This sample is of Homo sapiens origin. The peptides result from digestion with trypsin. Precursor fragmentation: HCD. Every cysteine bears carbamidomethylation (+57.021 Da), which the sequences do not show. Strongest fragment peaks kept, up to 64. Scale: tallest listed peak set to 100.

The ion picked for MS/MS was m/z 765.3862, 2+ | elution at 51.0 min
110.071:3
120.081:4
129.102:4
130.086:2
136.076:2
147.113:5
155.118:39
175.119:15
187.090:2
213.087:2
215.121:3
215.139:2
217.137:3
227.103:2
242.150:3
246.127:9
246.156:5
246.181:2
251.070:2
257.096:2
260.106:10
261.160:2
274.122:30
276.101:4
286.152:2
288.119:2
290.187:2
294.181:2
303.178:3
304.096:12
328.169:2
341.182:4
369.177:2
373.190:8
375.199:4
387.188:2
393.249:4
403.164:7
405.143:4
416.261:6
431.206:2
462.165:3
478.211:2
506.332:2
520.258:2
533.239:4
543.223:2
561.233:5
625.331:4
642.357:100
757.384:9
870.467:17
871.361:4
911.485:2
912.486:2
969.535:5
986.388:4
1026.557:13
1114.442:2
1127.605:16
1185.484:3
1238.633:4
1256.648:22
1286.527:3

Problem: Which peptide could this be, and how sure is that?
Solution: [Carbamyl]-VMETGVIDPEIQR, near certain

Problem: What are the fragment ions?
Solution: y5 = 642.357, b2 = 274.122, y11 = 1256.648, y7 = 870.467, y10 = 1127.605, y1 = 175.119, y9 = 1026.557, y6 = 757.384, a2 = 246.127, b3 = 403.164, y3 = 416.261, y8 = 969.535, b5 = 561.233, y5-NH3 = 625.331, y11-H2O = 1238.633, a5 = 533.239, y2 = 303.178, IQ internal = 242.150, y2-NH3 = 286.152, DP internal = 213.087, ETGV internal = 387.188, b5-H2O = 543.223, ETG internal = 288.119, PE internal = 227.103

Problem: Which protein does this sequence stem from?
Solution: Contactin-associated protein 1 (CNTNAP1, P78357), residues 1188 to 1200.

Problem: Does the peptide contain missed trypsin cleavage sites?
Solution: None were missed.

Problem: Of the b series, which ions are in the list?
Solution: b2, b3 and b5.

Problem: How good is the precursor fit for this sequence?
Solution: Calc. m/z 765.3850, error +1.5 ppm.